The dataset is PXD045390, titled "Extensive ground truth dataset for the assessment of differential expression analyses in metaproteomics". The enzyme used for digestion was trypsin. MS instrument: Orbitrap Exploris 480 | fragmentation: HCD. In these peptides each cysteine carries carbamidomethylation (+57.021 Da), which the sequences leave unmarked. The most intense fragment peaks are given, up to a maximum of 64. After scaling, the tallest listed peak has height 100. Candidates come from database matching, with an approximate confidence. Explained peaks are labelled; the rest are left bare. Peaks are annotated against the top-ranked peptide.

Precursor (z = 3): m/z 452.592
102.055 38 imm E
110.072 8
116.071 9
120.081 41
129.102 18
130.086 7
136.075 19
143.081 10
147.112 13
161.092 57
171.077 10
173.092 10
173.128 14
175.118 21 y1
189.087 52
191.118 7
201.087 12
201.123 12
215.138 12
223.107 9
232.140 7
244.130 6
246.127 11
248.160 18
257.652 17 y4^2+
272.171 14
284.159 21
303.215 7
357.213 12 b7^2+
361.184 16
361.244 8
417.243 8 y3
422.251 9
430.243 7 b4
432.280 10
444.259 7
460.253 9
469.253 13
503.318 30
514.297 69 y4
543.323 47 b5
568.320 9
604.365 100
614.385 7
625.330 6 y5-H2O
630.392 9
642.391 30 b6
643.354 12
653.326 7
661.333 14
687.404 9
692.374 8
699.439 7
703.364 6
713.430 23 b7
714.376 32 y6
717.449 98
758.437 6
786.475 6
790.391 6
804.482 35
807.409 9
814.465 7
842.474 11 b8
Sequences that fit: {"TRATLVAEPLER": "very strong, 99%"}
Formula: C58H102N18O19
Explained intensity: 27%
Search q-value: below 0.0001
Observed mass: 1354.754 Da
Likely interfering peptide: TSLTAAITK, 2+, precursor 453.27. Ions: y1 147.112, b2 189.087, y2 248.160, y3 361.244, y4 432.280, y5 503.318, y6 604.365, y7 717.449, y8 804.482